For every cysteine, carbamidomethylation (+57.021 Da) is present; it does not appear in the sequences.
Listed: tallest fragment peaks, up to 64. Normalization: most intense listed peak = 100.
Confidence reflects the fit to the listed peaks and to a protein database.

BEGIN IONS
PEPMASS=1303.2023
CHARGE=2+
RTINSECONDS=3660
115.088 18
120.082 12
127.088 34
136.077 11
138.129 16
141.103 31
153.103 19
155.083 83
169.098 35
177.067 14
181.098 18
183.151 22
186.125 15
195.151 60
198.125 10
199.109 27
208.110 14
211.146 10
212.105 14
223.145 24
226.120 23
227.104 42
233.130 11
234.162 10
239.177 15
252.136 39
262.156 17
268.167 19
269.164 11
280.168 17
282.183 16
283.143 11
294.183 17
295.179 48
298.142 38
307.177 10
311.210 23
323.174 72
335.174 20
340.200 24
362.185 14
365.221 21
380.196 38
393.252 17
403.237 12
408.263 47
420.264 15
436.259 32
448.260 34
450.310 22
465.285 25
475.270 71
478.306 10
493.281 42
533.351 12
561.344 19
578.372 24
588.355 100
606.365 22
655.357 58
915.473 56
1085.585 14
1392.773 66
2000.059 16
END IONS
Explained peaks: y7 = 655.36; y9 = 915.47; y11 = 1085.59; y14 = 1392.77; y19 = 2000.06; b3 = 268.17; b6 = 493.28; b7 = 606.37; b2-H2O = 153.10; b4-H2O = 307.18; b6-H2O = 475.27; b7-H2O = 588.36; a6 = 465.29; a7 = 578.37; int. GPG = 212.11; int. GPA = 226.12; int. PGP = 252.14; int. PAL = 282.18; int. GPAG = 283.14; int. PEA = 298.14; int. PGPA = 323.17; int. PPLG = 365.22; int. PGPAG = 380.20; int. PGPAL = 436.26; int. PPLGL = 478.31; imm. F = 120.08; imm. Y = 136.08
Sequence: LGPGPALPEAFYPPLGLPYPGPAGTR
How sure: 0.90
Modifications: none; Elemental formula: C125H185N29O32; Protein match: Neuronal PAS domain-containing protein 1 (NPAS1, Q99742); Position in protein: 559-584; Order not shown by the fragments: L1-P3, G4-A6, P8-Y12, P13-L15, G16-L17, P18-Y19, P20-R26

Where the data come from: The sample under study is from Homo sapiens. The digest was prepared with trypsin. Fragmented by HCD.